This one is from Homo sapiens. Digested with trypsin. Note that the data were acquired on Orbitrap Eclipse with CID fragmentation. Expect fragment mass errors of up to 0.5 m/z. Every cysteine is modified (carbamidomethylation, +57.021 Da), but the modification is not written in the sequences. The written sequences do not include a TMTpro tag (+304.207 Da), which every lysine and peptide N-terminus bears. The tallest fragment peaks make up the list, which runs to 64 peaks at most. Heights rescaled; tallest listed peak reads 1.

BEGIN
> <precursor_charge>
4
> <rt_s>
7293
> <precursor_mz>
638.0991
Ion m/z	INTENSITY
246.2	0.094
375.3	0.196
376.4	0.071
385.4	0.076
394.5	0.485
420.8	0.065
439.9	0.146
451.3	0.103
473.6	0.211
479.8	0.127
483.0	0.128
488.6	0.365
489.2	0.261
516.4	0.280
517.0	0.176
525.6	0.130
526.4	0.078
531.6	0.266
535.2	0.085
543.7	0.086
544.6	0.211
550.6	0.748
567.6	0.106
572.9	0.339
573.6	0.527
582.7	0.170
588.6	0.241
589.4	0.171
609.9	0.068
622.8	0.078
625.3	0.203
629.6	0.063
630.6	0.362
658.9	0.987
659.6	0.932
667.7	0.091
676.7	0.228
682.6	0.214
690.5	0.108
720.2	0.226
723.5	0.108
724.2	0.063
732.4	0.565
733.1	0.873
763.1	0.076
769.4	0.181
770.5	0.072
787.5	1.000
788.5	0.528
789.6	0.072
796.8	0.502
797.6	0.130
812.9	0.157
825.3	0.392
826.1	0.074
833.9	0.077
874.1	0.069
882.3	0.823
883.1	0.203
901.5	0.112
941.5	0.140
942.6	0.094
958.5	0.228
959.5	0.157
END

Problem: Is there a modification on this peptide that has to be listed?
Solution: Nope.

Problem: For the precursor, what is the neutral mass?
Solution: In daltons, 2548.367, from (m/z − 1.00728) × 4.

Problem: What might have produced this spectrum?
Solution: RPVGGFLLDGFQGNPTTLEAR
Confidence: almost certain

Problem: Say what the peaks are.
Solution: 246.2: y2, 375.3: y3, 488.6: y4, 690.5: y6, 787.5: y7, 394.5: y7^2, 901.5: y8, 958.5: y9, 479.8: y9^2, 543.7: y10^2, 516.4: b7^2, 572.9: b8^2, 630.6: b9^2, 658.9: b10^2, 732.4: b11^2, 796.8: b12^2, 825.3: b13^2, 882.3: b14^2, 769.4: y7-H2O, 941.5: y9-NH3, 723.5: b11-H2O^2, 629.6: a3, 376.4: y3+i, 788.5: y7+i, 942.6: y9-NH3+i, 959.5: y9+i

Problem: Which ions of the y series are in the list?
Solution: y2, y3, y4, y6, y7, y8, y9 and y10.

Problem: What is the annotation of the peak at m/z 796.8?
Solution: The peak at m/z 796.8 is the ion b12^2, which here means the first 12 residues (RPVGGFLLDGFQ), charge 2+.

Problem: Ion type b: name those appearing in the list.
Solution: b7, b8, b9, b10, b11, b12, b13 and b14.